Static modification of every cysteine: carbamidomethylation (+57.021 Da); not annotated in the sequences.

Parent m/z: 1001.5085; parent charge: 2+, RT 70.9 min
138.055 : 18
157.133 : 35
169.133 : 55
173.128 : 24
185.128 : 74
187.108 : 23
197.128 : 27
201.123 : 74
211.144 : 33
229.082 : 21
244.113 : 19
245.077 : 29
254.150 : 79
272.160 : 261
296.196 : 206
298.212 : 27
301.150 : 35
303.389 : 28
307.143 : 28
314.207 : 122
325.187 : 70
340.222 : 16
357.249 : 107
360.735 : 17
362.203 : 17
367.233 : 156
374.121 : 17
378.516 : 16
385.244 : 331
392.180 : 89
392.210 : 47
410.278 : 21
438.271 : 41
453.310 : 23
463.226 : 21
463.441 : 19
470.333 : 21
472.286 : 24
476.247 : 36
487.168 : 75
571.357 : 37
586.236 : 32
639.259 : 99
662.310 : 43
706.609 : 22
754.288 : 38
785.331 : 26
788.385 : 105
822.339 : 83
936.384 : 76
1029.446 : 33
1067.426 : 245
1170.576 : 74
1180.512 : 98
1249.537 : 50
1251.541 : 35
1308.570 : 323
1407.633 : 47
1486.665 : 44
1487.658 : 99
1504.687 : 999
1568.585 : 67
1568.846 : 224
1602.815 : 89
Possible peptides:
- ISLALPVGAIMNCADNSGAK, 0.99
Modified residues: only the fixed ones
Molecular formula: C84H144N24O28S2
Theoretical neutral mass: 2001.0023 Da
Precursor error: +0.1 ppm
Species: Schistosoma mansoni
Interpreted peaks:
138.055 : 18 (?)
157.133 : 35 (internal-LA-CO)
169.133 : 55 (internal-PV-CO)
173.128 : 24 (a2)
185.128 : 74 (internal-LA)
187.108 : 23 (?)
197.128 : 27 (internal-PV)
201.123 : 74 (b2)
211.144 : 33 (internal-LP)
229.082 : 21 (?)
244.113 : 19 (?)
245.077 : 29 (?)
254.150 : 79 (internal-PVG)
272.160 : 261 (internal-SLA)
296.196 : 206 (b3-H2O)
298.212 : 27 (internal-LAL)
301.150 : 35 (?)
303.389 : 28 (?)
307.143 : 28 (?)
314.207 : 122 (b3)
325.187 : 70 (internal-PVGA)
340.222 : 16 (?)
357.249 : 107 (a4)
360.735 : 17 (?)
362.203 : 17 (y4)
367.233 : 156 (b4-H2O)
374.121 : 17 (?)
378.516 : 16 (?)
385.244 : 331 (b4)
392.180 : 89 (?)
392.210 : 47 (?)
410.278 : 21 (?)
438.271 : 41 (internal-PVGAI)
453.310 : 23 (?)
463.226 : 21 (?)
463.441 : 19 (?)
470.333 : 21 (?)
472.286 : 24 (?)
476.247 : 36 (y5)
487.168 : 75 (?)
571.357 : 37 (?)
586.236 : 32 (?)
639.259 : 99 (?)
662.310 : 43 (y7)
706.609 : 22 (?)
754.288 : 38 (?)
785.331 : 26 (?)
788.385 : 105 (?)
822.339 : 83 (y8)
936.384 : 76 (y9)
1029.446 : 33 (?)
1067.426 : 245 (y10)
1170.576 : 74 (?)
1180.512 : 98 (y11)
1249.537 : 50 (?)
1251.541 : 35 (y12)
1308.570 : 323 (y13)
1407.633 : 47 (y14)
1486.665 : 44 (y15-H2O)
1487.658 : 99 (y15-NH3)
1504.687 : 999 (y15)
1568.585 : 67 (?)
1568.846 : 224 (?)
1602.815 : 89 (?)

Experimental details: Sample organism: Schistosoma mansoni. Experimental condition: material: esophageal fragment of adult worm; time: adult, 45 days after mouse infection. Digestion was done with trypsin. MS/MS acquired on Q Exactive HF.